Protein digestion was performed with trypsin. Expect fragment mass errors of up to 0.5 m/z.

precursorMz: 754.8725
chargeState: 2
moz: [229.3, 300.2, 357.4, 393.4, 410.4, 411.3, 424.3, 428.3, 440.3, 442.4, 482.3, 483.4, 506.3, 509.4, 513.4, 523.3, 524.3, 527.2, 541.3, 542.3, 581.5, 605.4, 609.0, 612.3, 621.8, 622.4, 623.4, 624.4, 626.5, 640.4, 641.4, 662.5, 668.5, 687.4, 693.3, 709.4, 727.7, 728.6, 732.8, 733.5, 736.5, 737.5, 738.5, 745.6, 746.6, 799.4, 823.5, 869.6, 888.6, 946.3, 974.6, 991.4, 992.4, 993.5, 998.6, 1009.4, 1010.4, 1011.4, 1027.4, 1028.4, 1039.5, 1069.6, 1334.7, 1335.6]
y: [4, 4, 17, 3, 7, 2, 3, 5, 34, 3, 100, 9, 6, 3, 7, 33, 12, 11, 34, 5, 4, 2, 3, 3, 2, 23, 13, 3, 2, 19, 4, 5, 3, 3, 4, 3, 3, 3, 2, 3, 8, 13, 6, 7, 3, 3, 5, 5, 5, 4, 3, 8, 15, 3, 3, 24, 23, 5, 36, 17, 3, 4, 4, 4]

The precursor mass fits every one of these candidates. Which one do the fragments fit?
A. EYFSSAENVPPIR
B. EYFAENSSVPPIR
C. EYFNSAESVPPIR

Choice B, EYFAENSSVPPIR. b and y ion matches: 8 for A, 11 for B and 9 for C.

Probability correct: 99%
Peak labels: 482.3 y4, 1027.4 b9, 440.3 b3, 1009.4 b9-H2O, 622.4 b5-H2O, 640.4 b5, 1028.4 b9 M+1, 737.5 y7-H2O or b6-NH3, 623.4 b5-H2O M+1, 736.5 b6-H2O, 823.5 b7-H2O, 869.6 y8, 1335.6 b12 M+1, 581.5 y5, 1334.7 b12, 641.4 b5 M+1, 1069.6 y10, 668.5 y6, 998.6 y9, 612.3 a5, 609.0 y11 2+